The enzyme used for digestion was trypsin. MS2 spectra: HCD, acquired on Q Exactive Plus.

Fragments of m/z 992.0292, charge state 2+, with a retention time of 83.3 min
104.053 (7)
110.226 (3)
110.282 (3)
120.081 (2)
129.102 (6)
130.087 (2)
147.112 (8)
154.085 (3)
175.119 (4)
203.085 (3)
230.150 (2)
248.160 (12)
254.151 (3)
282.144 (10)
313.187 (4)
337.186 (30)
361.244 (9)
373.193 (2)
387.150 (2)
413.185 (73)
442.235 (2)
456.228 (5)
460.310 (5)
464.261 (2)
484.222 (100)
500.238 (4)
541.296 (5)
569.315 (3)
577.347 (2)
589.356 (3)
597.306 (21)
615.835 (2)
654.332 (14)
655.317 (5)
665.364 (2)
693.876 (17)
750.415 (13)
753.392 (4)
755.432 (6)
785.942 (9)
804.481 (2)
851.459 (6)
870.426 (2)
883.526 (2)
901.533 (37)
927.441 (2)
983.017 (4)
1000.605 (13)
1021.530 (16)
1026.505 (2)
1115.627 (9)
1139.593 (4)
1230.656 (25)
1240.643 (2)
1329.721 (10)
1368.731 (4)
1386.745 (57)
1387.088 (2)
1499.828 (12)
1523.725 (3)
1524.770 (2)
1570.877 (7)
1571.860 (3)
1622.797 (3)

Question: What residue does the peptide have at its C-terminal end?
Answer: Lysine [K].

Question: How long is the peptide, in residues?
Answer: Length: 19 residues.

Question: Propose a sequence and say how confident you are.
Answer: (-17.03)-QAVMAIGVDDVPSKEVLTK (0.99)

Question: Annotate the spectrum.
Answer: imm M 104.05, y1-H2O 129.10, y1-NH3 130.09, y1 147.11, int MA 203.09, y2-H2O 230.15, y2 248.16, a3 254.15, b3 282.14, int PSK 313.19, y3 361.24, int GVDD 387.15, b4 413.19, a5 456.23, y4 460.31, b5 484.22, int PSKEV 541.30, a6 569.32, y5 589.36, b6 597.31, y11²⁺ 615.84, b7 654.33, y12²⁺ 665.36, y13²⁺ 693.88, y14²⁺ 750.42, b8 753.39, y15²⁺ 785.94, y7 804.48, y16²⁺ 851.46, y8-H2O 883.53, y8 901.53, p-H2O²⁺ 983.02, y9 1000.61, y10 1115.63, y11 1230.66, y12 1329.72, y13-H2O 1368.73, y13 1386.75, y14 1499.83, b15 1523.73, y15 1570.88, b16 1622.80